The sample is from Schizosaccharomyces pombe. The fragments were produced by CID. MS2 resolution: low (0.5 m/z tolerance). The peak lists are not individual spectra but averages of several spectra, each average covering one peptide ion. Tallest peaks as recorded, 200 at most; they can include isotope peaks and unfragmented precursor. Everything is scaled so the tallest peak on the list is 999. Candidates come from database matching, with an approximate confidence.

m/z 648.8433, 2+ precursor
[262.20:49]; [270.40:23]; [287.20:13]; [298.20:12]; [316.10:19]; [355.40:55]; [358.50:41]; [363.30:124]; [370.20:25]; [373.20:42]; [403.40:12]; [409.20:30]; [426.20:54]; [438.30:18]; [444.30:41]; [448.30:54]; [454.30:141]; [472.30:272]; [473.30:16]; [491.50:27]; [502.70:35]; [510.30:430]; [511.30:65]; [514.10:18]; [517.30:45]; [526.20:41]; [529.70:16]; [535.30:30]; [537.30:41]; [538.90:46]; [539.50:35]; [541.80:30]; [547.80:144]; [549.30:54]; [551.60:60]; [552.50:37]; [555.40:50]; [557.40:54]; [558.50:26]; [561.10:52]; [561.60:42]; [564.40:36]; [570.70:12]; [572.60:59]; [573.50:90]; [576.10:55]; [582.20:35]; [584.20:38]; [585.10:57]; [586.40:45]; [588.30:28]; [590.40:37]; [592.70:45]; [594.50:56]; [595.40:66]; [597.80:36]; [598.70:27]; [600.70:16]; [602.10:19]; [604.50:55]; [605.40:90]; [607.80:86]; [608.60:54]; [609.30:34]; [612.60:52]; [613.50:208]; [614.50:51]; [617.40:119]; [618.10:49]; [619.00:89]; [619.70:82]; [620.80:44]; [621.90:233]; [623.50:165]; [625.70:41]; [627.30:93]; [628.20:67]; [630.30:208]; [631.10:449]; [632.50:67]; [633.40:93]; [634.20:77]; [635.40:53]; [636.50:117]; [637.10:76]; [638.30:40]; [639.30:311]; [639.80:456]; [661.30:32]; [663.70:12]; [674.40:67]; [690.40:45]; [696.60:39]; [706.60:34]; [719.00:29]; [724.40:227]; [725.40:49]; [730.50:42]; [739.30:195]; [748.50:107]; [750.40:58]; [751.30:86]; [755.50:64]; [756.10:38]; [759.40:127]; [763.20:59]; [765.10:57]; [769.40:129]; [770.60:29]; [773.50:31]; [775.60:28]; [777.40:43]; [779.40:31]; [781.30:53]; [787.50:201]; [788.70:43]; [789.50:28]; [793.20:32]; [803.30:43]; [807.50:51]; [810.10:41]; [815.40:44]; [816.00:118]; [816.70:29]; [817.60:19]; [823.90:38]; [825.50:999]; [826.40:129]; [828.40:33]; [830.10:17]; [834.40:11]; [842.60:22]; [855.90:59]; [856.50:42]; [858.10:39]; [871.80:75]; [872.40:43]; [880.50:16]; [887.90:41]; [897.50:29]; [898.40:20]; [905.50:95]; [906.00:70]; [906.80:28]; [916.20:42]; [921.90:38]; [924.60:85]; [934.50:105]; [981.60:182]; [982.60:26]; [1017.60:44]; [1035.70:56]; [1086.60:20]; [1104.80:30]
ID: SDLGVTTLFTSR, confident
Mods: none | Elemental formula: C56H93N15O20 | Calculated mass: 1295.6721 Da | Share of listed intensity explained: 38% | Bond coverage: 9 of 11 | Protein match: Protein dop1 (dop1, Q9C0Z4) | Protein positions: 1427-1438 | Order not shown by the fragments: S1-D2, S11-R12
Annotation:
262.20  y2
363.30  y3
510.30  y4
623.50  y5
724.40  y6
825.50  y7
924.60  y8
981.60  y9
547.80  y10 2+
373.20  b4
472.30  b5
674.40  b7
787.50  b8
934.50  b9
807.50  y7-H2O
298.20  b3-H2O
454.30  b5-H2O
769.40  b8-H2O
1017.60  b10-H2O
444.30  a5
605.40  y5-H2O or y11 2+
639.80  precursor-H2O 2+
473.30  b5 isotope
511.30  y4 isotope
725.40  y6 isotope
770.60  b8-H2O isotope
826.40  y7 isotope
982.60  y9 isotope